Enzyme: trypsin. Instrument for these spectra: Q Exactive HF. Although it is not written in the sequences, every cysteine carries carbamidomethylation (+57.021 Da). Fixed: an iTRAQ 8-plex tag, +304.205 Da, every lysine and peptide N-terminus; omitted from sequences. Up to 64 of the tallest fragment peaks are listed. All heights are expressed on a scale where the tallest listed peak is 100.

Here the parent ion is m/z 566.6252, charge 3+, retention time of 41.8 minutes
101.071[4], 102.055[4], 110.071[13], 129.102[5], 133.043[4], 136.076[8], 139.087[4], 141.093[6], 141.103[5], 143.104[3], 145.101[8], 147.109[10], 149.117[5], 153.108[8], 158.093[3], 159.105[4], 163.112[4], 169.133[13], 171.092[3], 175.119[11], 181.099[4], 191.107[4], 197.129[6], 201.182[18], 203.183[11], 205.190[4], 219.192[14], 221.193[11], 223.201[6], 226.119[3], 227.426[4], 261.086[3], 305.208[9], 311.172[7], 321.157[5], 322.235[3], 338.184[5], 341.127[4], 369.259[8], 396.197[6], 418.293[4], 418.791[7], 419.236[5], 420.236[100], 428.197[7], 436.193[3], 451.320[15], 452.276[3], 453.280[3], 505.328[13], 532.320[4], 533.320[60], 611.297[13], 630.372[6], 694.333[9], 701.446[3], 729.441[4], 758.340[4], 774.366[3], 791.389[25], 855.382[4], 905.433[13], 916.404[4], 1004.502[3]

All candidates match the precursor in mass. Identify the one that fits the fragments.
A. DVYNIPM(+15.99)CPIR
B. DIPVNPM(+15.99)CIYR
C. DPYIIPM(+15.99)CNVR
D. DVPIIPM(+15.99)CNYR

DIPVNPM(+15.99)CIYR (B).

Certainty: 0.99
Fragment ions: y1+ at 175.119, y2+ at 338.184, y4+ at 611.297, y5+ at 758.340, y6+ at 855.382, y6++ at 428.197, b1+ at 420.236, b2+ at 533.320, b3+ at 630.372, b4+ at 729.441, y1-NH3+ at 158.093, y2-NH3+ at 321.157, y5-CH4SO+ at 694.333, y6-CH4SO+ at 791.389, y6-CH4SO++ at 396.197, y7-CH4SO+ at 905.433, y8-CH4SO+ at 1004.502, a2+ at 505.328, a4+ at 701.446, int. PV-CO at 169.133, int. PV at 197.129, int. PVN at 311.172, imm C(cam) at 133.043, imm Y at 136.076